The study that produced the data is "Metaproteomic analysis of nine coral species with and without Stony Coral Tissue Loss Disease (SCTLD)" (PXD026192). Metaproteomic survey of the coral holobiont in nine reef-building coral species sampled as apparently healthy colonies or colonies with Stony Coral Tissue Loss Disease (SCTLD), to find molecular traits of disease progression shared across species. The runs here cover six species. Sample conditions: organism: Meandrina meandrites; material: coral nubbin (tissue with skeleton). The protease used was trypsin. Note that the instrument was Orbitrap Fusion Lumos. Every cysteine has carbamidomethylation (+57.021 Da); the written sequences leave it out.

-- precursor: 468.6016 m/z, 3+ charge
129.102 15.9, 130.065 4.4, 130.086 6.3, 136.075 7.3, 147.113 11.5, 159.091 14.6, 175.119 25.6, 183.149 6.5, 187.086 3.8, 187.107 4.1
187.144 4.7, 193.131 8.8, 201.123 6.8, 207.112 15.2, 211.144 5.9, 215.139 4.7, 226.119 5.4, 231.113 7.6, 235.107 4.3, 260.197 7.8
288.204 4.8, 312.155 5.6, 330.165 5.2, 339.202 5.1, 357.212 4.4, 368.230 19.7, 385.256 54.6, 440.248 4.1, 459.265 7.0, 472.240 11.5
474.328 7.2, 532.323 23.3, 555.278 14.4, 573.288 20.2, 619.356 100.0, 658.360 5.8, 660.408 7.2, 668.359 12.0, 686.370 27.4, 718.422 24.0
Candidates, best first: unidentified